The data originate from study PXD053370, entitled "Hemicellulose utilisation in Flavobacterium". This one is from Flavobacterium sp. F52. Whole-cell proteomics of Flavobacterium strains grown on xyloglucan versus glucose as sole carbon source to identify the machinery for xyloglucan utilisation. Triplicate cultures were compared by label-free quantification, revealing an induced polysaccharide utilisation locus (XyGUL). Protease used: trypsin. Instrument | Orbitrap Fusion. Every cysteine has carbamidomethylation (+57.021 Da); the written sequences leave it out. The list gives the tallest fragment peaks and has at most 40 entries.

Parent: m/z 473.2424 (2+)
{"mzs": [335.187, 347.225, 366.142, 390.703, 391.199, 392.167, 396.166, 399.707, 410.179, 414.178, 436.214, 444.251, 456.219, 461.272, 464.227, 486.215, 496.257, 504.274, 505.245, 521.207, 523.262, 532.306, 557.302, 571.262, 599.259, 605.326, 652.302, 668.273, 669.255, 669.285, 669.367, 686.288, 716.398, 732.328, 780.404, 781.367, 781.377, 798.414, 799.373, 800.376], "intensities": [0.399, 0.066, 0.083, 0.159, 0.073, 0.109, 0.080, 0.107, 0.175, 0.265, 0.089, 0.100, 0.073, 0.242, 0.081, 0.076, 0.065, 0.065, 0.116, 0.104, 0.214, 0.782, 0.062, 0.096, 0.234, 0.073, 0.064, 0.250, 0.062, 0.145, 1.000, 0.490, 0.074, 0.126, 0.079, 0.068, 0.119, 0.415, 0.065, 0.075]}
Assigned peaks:
mz,ion
347.225,y3 +SLK
461.272,y4 +N
532.306,y5 +A
669.367,y6 +H
335.187,y6^2+
798.414,y7 +E
399.707,y7^2+
414.178,b3 +FEH
599.259,b5 +AN
686.288,b6 +S
799.373,b7 +L
444.251,y4-17
780.404,y7-18
781.377,y7-17
390.703,y7-18^2+
391.199,y7-17^2+
396.166,b3-18
668.273,b6-18
669.255,b6-17
781.367,b7-18
571.262,a5
410.179,int HANS
Peptide matches:
- FEHANSLK: 0.99
Modified residues: none; Molecular formula: C42H64N12O13; Calculated monoisotopic mass: 944.4716 Da; Error: -1.4 ppm; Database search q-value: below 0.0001